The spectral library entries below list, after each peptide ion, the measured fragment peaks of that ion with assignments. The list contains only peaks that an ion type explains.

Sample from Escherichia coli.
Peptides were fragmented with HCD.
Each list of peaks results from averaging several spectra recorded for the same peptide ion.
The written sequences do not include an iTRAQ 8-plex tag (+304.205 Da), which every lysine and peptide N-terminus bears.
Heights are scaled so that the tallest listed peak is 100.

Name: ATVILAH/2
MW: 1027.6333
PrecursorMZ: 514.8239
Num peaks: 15
110.072 71 immonium H
156.078 100 y1
209.105 8 y2-H2O
227.115 26 y2
305.211 5 whole tag
340.200 4 y3
376.248 13 b1
459.286 9 b2-H2O
477.298 15 b2
548.372 7 a3
558.357 7 b3-H2O
576.367 33 b3
689.451 26 b4
802.536 9 b5
873.572 3 b6
Certainty: high, 99%

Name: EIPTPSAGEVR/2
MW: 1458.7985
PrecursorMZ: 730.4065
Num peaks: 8
175.121 31 y1
274.190 30 y2
305.212 20 whole tag
434.256 100 b1
547.342 28 b2
715.380 10 y7
913.482 60 y9
1026.568 25 y10
Certainty: high, 99%

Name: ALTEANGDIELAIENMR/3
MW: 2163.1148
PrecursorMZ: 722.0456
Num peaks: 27
102.056 39 immonium E
157.134 17 internal LA-CO
158.093 10 y1-NH3
172.072 15 internal NG
175.120 38 y1
185.129 13 internal LA
215.140 21 internal LT
243.134 32 internal IE
287.099 15 internal NGD
289.133 11 y2-NH3
305.210 15 whole tag
306.161 12 y2
376.248 74 b1
403.177 12 y3-NH3
420.201 33 y3
549.247 50 y4
572.373 19 b3-H2O
590.382 25 b3
662.331 71 y5
719.424 58 b4
733.369 100 y6
790.462 36 b5
846.453 65 y7
975.496 59 y8
1059.527 24 b8-NH3
1076.554 95 b8
1318.678 17 b10
Certainty: high, 99%

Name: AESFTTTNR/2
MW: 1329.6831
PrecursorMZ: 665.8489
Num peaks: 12
158.093 24 y1-NH3
175.120 100 y1
272.137 28 y2-NH3
305.210 33 whole tag
376.249 70 b1
491.260 15 y4
505.293 30 b2
592.318 33 b3
657.349 16 precursor-NH3++
739.384 26 b4
826.410 47 y7
955.453 46 y8
Certainty: high, 99%